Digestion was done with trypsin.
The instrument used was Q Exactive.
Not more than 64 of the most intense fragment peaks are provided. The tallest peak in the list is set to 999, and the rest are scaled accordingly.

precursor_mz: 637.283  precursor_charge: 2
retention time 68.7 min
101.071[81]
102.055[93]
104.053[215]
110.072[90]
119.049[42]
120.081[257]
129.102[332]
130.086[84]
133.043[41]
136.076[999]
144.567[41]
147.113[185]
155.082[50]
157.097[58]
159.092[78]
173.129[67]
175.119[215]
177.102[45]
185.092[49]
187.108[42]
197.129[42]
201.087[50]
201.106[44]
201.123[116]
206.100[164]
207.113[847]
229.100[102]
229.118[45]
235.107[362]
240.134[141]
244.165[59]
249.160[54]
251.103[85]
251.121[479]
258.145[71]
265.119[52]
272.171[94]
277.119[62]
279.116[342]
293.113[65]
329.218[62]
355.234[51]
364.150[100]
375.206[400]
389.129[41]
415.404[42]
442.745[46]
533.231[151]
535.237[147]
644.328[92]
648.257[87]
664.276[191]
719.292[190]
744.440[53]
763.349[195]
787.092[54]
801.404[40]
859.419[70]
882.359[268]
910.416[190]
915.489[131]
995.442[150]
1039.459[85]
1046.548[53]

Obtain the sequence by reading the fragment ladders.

For precursor m/z 637.283 and charge 2+: neutral mass 1272.551 Da.

y ladder (C-terminus first), start = water + proton (19.018):
y1 147.113: +128.095 = K
y3 375.206: +228.093 = maybe D + L/I, or E + V, or M + P, or N + N; order not shown
y4 535.237: +160.031 = C(+57.02)
y5 664.276: +129.039 = E
y6 763.349: +99.073 = V
y7 910.416: +147.067 = F
y8 1039.459: +129.043 = E
Beyond the last y ion, up to the whole peptide (MH+): 234.10 = maybe A + Y, or F + S, or H + P; order not shown

b fragments, read from the N-terminus, starting with one proton (1.007):
b2 235.107: +234.100 = maybe A + Y, or F + S, or H + P; order not shown
b3 364.150: +129.043 = E

Result: [234.100 Da]EFVEC(+57.02)[228.093 Da]K, incomplete where a mass is shown.

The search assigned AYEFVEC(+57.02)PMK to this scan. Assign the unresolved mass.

234.100 Da is AY, whose residues add up to 234.100.
228.093 Da is PM, whose residues add up to 228.093.
Its calculated mass is 1272.552 Da, and the precursor gives 1272.551.

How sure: 0.99
Matched peaks:
* 102.055 = imm(E)
* 104.053 = imm(M)
* 120.081 = imm(F)
* 129.102 = y1-H2O
* 130.086 = y1-NH3
* 133.043 = imm(C(cam))
* 136.076 = imm(Y)
* 147.113 = y1
* 201.106 = PM-CO internal
* 201.123 = VE-CO internal
* 207.113 = a2
* 229.100 = PM internal
* 229.118 = VE internal
* 235.107 = b2
* 265.119 = YE-CO internal
* 277.119 = EF internal
* 293.113 = YE internal
* 364.150 = b3
* 375.206 = y3
* 389.129 = C(+57.02)PM internal
* 535.237 = y4
* 664.276 = y5
* 763.349 = y6
* 910.416 = y7
* 1039.459 = y8